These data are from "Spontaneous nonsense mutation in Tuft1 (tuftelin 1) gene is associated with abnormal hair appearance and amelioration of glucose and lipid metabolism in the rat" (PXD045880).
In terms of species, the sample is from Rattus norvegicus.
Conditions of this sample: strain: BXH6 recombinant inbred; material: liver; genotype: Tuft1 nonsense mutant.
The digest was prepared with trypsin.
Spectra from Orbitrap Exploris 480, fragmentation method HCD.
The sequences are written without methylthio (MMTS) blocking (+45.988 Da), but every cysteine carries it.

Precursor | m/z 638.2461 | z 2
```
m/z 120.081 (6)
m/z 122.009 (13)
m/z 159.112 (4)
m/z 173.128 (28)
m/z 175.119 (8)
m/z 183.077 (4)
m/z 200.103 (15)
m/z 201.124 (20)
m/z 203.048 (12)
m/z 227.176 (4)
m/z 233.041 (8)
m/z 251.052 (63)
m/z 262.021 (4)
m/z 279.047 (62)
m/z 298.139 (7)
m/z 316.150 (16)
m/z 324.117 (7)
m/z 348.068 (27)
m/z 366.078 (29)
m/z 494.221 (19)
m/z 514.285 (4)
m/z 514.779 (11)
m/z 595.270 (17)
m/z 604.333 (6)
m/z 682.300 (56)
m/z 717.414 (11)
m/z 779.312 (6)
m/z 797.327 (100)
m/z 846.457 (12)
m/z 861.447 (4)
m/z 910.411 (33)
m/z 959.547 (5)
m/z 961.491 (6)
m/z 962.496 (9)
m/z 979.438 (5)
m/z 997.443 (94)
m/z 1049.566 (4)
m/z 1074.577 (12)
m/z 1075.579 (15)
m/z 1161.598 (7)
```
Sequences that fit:
- CESLDSTGLCR (99%)
Elemental formula: C47H82N14O19S4
Monoisotopic mass: 1274.4764 Da
Explained intensity: 79%
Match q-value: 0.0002
Observed mass: 1274.478 Da
Order taken from the database: C1-E2, G8-L9
Fragment ions: 175.119 = y_1, 324.117 = y_2, 494.221 = y_4, 595.270 = y_5, 298.139 = y_5(2+), 682.300 = y_6, 797.327 = y_7, 910.411 = y_8, 997.443 = y_9, 279.047 = b_2, 366.078 = b_3, 779.312 = y_7-H2O, 979.438 = y_9-H2O, 348.068 = b_3-H2O, 122.009 = a_1, 251.052 = a_2, 173.128 = internal SL-CO, 201.124 = internal SL, 316.150 = internal SLD